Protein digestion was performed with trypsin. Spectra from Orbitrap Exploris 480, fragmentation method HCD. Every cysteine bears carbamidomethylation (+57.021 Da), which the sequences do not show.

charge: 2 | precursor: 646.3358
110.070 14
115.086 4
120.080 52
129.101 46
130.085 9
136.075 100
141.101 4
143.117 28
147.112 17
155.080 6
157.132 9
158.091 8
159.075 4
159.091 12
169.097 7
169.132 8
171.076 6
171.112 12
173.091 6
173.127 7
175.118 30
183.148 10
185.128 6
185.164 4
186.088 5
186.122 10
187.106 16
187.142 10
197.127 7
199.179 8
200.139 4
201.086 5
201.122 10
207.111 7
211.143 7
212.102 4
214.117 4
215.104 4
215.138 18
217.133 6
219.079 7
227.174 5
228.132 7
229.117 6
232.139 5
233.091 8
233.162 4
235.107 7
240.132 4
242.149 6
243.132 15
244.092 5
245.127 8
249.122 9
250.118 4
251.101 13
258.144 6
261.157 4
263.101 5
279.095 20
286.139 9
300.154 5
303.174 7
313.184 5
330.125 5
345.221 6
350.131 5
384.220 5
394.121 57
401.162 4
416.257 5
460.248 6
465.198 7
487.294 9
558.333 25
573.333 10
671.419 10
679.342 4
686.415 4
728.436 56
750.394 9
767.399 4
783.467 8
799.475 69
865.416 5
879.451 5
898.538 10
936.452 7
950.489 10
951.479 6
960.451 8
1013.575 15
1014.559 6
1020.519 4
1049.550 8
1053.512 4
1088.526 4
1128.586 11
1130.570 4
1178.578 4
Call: YDDVAGLAALAGR 99%
Molecular formula: C56H90N16O19 | Monoisotopic mass: 1290.6568 Da | Precursor mass error: +0.2 ppm | Matched intensity: 43% | Bonds covered: 12 of 12 | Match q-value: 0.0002 | Observed mass: 1290.657 Da | Order not shown by the fragments: none
Peak identities: 175.118: y1 +R; 232.139: y2 +G; 303.174: y3 +A; 416.257: y4 +L; 487.294: y5 +A; 558.333: y6 +A; 671.419: y7 +L; 728.436: y8 +G; 799.475: y9 +A; 898.538: y10 +V; 1013.575: y11 +D; 1128.586: y12 +D; 279.095: b2 +YD; 394.121: b3 +D; 158.091: y1-NH3; 251.101: a2; 228.132: int VAG; 242.149: int AGL; 286.139: int DVA; 313.184: int AGLA; 330.125: int DDV; 401.162: int DDVA; 136.075: imm Y